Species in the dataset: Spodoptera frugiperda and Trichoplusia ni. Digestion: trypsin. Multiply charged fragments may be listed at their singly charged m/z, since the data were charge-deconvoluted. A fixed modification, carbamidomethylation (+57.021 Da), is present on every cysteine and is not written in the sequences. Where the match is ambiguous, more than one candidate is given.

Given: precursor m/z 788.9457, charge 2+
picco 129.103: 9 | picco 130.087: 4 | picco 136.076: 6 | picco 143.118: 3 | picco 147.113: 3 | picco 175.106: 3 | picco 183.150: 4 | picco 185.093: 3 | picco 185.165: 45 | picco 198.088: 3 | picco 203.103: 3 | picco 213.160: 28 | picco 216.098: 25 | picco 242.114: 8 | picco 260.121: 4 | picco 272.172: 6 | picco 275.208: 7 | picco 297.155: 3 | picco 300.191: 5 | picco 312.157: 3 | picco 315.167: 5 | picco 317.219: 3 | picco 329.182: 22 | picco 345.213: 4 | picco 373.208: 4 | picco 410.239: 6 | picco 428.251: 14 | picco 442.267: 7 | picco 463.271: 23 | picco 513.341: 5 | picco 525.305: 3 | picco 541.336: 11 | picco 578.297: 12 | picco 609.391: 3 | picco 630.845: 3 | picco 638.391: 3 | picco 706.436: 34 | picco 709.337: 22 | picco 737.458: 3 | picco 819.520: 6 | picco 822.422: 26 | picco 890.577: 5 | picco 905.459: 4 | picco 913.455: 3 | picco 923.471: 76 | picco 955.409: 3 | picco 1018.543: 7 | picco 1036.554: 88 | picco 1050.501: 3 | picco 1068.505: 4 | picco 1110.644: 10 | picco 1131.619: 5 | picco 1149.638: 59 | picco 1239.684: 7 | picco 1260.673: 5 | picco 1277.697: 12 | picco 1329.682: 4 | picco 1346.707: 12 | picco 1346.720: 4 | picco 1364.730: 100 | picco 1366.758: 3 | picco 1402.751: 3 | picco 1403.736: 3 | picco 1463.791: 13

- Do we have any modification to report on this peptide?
  No, none.

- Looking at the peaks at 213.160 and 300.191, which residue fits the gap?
  Subtraction gives 87.031, which matches the residue mass of serine (S) (87.032).

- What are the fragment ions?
  147.113 [y1 +K]; 275.208 [y2 +K]; 463.271 [y4 +GM]; 578.297 [y5 +D]; 709.337 [y6 +M]; 822.422 [y7 +L]; 923.471 [y8 +T]; 1036.554 [y9 +L]; 1149.638 [y10 +L]; 1277.697 [y11 +Q]; 1364.730 [y12 +S]; 1463.791 [y13 +V]; 213.160 [b2 +IV]; 300.191 [b3 +S]; 428.251 [b4 +Q]; 541.336 [b5 +L]; 129.103 [y1-H2O]; 130.087 [y1-NH3]; 905.459 [y8-H2O]; 1018.543 [y9-H2O]; 1131.619 [y10-H2O]; 1260.673 [y11-NH3]; 630.845 [y11-NH3²⁺]; 1346.720 [y12-H2O]; 410.239 [b4-H2O]; 737.458 [b7-H2O]; 185.165 [a2]; 513.341 [a5]; 198.088 [int SQ-H2O]; 216.098 [int SQ]; 297.155 [int VSQ-H2O]; 315.167 [int VSQ]; 329.182 [int SQL]; 442.267 [int SQLL]

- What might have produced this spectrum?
  IVSQLLTLMDGMKK
Probability: 99%

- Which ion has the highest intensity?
  Ion y12 is the peak at m/z 1364.730: the last 12 residues (SQLLTLMDGMKK), charge 1+.

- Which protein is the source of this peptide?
  vesicle-fusing ATPase (LOC118265900, A0A2H1V392, Spodoptera frugiperda), residues 323 to 336; it is shared, with other genes numbering 1.

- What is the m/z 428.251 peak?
  The ion observed at m/z 428.251 is b4. It represents the first 4 residues (IVSQ), charge 1+.